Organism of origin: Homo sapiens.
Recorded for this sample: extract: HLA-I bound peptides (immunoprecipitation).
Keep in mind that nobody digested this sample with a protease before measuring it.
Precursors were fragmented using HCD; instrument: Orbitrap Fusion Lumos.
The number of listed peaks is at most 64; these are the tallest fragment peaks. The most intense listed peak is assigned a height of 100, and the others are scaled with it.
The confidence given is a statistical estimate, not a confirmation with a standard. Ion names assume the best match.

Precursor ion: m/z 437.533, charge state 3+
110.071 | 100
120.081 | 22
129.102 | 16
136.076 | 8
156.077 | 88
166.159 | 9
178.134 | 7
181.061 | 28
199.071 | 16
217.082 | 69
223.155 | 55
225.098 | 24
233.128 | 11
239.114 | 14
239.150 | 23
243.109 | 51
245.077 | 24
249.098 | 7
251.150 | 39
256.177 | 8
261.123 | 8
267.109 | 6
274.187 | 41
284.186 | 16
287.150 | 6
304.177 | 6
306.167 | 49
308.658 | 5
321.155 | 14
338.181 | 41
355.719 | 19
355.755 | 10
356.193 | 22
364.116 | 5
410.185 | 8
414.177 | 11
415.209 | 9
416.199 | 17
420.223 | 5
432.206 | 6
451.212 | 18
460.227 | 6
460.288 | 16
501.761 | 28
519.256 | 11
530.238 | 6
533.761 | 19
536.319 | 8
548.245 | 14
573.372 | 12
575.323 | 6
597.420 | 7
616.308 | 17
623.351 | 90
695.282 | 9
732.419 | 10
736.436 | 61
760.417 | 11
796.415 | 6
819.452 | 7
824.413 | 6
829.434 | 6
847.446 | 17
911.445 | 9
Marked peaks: y1 +H = 156.077 | y2 +S = 243.109 | y3 +L = 356.193 | y4 +Y = 519.256 | y5 +P = 616.308 | y5++ = 308.658 | y7++ +RM(+15.99) = 460.227 | y8++ +F = 533.761 | b2 +DE = 245.077 | b4 +FR = 548.245 | b5 +M(+15.99) = 695.282 | y2-H2O = 225.098 | y3-H2O = 338.181 | y8-CH4SO++ = 501.761 | b4-H2O = 530.238 | a2 = 217.082 | parent-CH4SO+++ = 416.199 | internal PY-CO = 233.128 | internal PY = 261.123 | internal FR = 304.177 | internal FRM(+15.99) = 451.212 | immonium H = 110.071 | immonium F = 120.081 | immonium Y = 136.076
ID: DEFRM(+15.99)PYLSH 0.99
Chemical formula: C58H83N15O18S
Calculated mass: 1309.5761 Da
Intensity explained: 47%
Protein's organism: Homo sapiens
Precursor neutral mass: 1309.577 Da